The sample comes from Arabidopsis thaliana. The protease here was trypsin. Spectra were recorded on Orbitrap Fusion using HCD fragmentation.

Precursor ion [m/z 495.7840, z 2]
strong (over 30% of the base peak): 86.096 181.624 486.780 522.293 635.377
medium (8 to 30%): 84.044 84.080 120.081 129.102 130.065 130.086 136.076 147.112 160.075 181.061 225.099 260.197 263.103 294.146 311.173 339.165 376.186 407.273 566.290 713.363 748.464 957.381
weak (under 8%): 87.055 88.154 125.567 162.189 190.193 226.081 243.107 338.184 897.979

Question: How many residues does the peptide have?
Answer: 8 residues in total.

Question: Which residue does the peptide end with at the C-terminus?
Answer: Lysine, symbol K.

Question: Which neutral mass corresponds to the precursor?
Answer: Computed: 989.553 Da. Method: (m/z − 1.00728) × 2.

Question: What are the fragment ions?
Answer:
y1	147.11
y2	260.20
y3	407.27
y4	522.29
y5	635.38
y6	748.46
b2	243.11
y1-H2O	129.10
y1-NH3	130.09
b2-H2O	225.10
b2-NH3	226.08
b3-H2O	338.18
b3-NH3	339.17
b5-H2O	566.29
b6-H2O	713.36
parent-H2O^2+	486.78
int. DF	263.10
int. LDF	376.19
immonium Q-NH3	84.04
immonium K-NH3	84.08
immonium L/I	86.10
immonium N	87.06
immonium F	120.08

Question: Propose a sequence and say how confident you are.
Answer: QNILDFIK (99%)